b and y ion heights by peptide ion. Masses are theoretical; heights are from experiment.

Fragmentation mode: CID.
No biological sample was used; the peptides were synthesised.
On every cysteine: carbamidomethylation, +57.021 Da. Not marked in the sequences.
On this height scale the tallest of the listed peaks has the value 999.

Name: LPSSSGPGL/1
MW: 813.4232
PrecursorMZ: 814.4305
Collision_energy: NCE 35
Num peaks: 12
286.176 330 y3
298.176 50 b3
343.198 250 y4
385.208 90 b4
430.230 200 y5
472.240 220 b5
517.262 260 y6
529.262 480 b6
604.294 230 y7
626.314 40 b7
683.336 310 b8
701.346 999 y8

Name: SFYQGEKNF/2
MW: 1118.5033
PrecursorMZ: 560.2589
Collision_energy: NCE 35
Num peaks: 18
166.086 70 y1
235.108 120 b2
280.129 90 y2
398.171 110 b3
408.224 90 y3
420.698 40 b7^2
443.209 260 y7^2
477.719 370 b8^2
516.743 50 y8^2
526.230 90 b4
537.267 999 y4
583.251 20 b5
594.288 270 y5
712.294 110 b6
722.347 140 y6
840.389 210 b7
885.410 250 y7
954.432 230 b8

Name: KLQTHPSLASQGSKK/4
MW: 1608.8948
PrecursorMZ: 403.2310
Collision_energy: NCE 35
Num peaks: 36
147.113 20 y1
185.626 10 b3^2
210.134 30 y4^2
242.186 20 b2
273.496 20 y8^3
274.164 30 y5^2
275.208 20 y2
304.679 70 b5^2
317.680 50 y6^2
326.191 30 b9^3
334.857 999 y10^3
353.198 30 y7^2
355.201 30 b10^3
362.240 40 y3
370.245 20 b3
380.544 110 y11^3
396.722 30 b7^2
409.740 30 y8^2
414.226 10 y12^3
419.261 360 y4
445.905 10 b13^3
453.264 170 b8^2
456.913 20 y13^3
471.293 30 b4
488.782 330 b9^2
494.607 220 y14^3
501.783 240 y10^2
532.298 260 b10^2
547.320 40 y5
570.312 10 y11^2
596.328 20 b11^2
608.352 220 b5
620.836 100 y12^2
634.352 30 y6
668.354 10 b13^2
705.389 20 y7